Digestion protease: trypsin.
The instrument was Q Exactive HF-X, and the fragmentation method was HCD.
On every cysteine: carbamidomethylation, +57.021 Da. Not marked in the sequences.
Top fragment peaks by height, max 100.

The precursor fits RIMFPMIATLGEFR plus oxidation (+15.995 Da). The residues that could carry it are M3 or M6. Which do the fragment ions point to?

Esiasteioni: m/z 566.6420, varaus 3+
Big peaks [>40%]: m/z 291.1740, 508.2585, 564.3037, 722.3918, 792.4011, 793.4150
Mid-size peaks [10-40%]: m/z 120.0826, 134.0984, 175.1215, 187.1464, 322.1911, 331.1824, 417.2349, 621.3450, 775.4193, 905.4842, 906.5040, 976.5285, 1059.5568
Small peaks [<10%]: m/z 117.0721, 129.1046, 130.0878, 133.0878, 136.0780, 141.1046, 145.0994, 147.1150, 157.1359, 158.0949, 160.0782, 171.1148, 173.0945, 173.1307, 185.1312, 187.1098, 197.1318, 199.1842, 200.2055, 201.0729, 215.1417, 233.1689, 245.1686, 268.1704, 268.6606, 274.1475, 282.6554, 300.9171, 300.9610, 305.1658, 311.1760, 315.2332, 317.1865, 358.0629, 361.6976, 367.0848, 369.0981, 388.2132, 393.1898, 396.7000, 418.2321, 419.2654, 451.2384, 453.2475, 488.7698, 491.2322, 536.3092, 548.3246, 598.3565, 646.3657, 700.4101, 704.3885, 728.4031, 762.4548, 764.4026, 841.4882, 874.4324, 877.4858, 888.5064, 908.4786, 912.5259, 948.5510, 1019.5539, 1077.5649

Take b5++ at 331.1824, b3+ at 417.2349 and b4+ at 564.3037: this evidence fits M3 and not M6. Site = M3; peptide = RIM[Oxidation]FPMIATLGEFR.

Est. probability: 0.99
What each peak is:
b6+	792.4011
y4+	508.2585
b4+	564.3037
y6+	722.3918
y5+	621.3450
b5++	331.1824
y2+	322.1911
b7+	905.4842
y8+	906.5040
Imm-F	120.0826
y7-H2O+	775.4193
internal TL-CO	187.1464
b3+	417.2349
y1+	175.1215
b8+	976.5285
b9-H2O+	1059.5568
b6-CH4SO+	728.4031
y8-H2O+	888.5064
a7+	877.4858
a6+	764.4026
y2-NH3+	305.1658
a4+	536.3092
y7-H2O++	388.2132
y3+	451.2384
b7++	453.2475
b9+	1077.5649
b4++	282.6554
internal IA	185.1312
y5++	311.1760
internal IA-CO	157.1359
b8++	488.7698
internal TL	215.1417
b6++	396.7000
internal AT-CO	145.0994
internal LG	171.1148
y6++	361.6976
internal TL-H2O	197.1318
internal AT	173.0945
b8-CH4SO+	912.5259
b7-CH4SO+	841.4882
y1-NH3+	158.0949
y6-H2O+	704.3885
y4-NH3+	491.2322
y9-H2O+	1019.5539